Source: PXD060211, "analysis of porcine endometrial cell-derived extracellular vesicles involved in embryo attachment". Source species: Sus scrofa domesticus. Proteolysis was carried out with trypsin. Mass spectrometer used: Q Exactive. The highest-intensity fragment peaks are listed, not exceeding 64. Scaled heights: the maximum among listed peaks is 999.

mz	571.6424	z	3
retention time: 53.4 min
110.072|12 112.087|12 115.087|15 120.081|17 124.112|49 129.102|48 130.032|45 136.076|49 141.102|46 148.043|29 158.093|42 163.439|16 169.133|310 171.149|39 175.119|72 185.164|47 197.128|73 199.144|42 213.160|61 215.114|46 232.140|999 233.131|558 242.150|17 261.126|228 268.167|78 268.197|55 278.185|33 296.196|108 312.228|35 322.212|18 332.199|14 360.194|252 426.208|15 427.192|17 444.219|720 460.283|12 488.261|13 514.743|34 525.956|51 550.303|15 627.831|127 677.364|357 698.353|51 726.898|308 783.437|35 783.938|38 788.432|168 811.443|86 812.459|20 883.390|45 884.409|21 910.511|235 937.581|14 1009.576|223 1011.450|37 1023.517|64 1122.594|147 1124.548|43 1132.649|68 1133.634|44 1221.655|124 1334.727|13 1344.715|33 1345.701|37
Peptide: M[+15.9949]LVVLLQANRDPDGR (prob. 99%)
Modifications: oxidation on M1 | Molecular formula: C72H125N23O23S | Calculated mass: 1711.9039 Da | Share of listed intensity explained: 65% | Cleavages seen: 8 of 14 | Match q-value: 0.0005 | Stretches of unproven order: Q7-D11, P12-D13
Fragment ions:
ion	m/z
y2	232.140
y4	444.219
a2	233.131
y12++	677.364
y13++	726.898
b3	360.194
b2	261.126
y11++	627.831
b3-CH4SO	296.196
b2-CH4SO	197.128
y1	175.119
int. LV	213.160
int. LV-CO	185.164
y2-NH3	215.114
y10-NH3	1124.548
y1-NH3	158.093
int. VV	199.144
int. VV-CO	171.149
y14++ isotope	783.938
y9-NH3	1011.450
y14++	783.437
int. LVV	312.228
y9++	514.743
y4-NH3	427.192
int. LQ	242.150
y4-H2O	426.208
a3	332.199
imm(R-NH3)	112.087